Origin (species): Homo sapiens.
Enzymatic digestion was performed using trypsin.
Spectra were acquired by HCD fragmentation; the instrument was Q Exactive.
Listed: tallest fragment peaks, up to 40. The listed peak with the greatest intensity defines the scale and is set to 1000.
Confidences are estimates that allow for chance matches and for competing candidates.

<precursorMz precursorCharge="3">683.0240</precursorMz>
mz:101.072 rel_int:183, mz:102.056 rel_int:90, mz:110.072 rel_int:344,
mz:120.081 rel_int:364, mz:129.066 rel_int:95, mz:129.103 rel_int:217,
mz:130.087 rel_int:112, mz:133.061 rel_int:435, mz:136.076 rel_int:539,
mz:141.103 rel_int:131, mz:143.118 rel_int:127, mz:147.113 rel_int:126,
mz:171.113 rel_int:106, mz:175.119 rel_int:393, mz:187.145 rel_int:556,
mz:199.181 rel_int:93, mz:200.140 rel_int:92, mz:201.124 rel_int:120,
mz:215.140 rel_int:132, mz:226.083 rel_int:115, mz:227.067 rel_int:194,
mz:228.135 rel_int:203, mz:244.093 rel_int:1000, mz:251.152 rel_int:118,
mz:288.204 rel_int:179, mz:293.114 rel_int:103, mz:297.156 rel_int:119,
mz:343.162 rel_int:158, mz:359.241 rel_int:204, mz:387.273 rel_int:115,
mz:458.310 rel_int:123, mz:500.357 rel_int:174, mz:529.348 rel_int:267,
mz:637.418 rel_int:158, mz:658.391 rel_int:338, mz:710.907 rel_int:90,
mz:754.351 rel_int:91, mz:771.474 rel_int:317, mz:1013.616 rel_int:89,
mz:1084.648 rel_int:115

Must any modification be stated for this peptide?
Yes (a diglycine remnant of ubiquitin on K10).

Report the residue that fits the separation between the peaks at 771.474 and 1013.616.
The peaks are 242.142 apart, matching lysine (K) with a diglycine remnant of ubiquitin with residue mass 242.138.

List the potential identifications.
DQVQAEYEAK[GG]LEAVALR
Estimated confidence: confident

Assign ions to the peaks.
244.093 [b2] | 136.076 [immonium Y] | 175.119 [y1] | 658.391 [y6] | 771.474 [y7] | 529.348 [y5] | 359.241 [y3] | 228.135 [QV internal] | 227.067 [b2-NH3] | 101.072 [immonium Q] | 288.204 [y2] | 343.162 [b3] | 143.118 [AV-CO internal] | 458.310 [y4] | 226.083 [b2-H2O] | 1084.648 [y9] | 171.113 [AV internal] | 293.114 [EY internal] | 200.140 [QV-CO internal] | 102.056 [immonium E] | 1013.616 [y8]

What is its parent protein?
Sorting nexin-30 (SNX30, Q5VWJ9), residues 345 to 361.

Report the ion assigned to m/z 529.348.
You are looking at y5 at m/z 529.348, which corresponds to the last 5 residues (AVALR), charge 1+.

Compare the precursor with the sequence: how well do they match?
Expected m/z 683.0200; deviation +5.9 ppm.

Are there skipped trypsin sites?
Missed sites: 0.